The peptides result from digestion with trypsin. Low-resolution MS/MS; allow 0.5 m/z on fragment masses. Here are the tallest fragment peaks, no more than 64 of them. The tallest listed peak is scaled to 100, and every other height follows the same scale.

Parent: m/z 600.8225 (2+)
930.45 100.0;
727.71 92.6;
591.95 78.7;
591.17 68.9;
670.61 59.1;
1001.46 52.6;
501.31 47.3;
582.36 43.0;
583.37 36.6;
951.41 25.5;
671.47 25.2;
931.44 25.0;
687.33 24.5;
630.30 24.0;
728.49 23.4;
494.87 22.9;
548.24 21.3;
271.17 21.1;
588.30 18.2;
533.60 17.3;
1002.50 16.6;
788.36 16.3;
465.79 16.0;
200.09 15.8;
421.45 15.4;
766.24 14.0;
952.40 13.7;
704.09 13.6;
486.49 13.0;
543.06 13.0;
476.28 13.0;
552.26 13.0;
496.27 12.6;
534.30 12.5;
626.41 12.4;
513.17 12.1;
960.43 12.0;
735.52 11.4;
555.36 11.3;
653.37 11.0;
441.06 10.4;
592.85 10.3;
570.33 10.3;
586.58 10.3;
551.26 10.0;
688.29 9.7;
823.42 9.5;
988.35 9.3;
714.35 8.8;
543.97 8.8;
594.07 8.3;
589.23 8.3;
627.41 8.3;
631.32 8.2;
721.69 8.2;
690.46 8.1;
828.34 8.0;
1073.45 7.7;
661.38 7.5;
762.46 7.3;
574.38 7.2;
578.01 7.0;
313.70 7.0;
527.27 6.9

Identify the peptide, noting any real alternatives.
- AQAPATIGLAC(+57.02)K	0.98

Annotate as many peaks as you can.
mz,ion
930.45,y9
591.95,precursor-H2O++
1001.46,y10
501.31,y10++
931.44,y9 M+1
548.24,y5
271.17,b3
1002.50,y10 M+1
465.79,y9++
200.09,b2
653.37,b7
823.42,b9
661.38,y6
762.46,y7

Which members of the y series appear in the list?
y5, y6, y7, y9 and y10.

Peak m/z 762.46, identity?
The identity of the m/z 762.46 peak is y7: the last 7 residues (TIGLACK), charge 1+.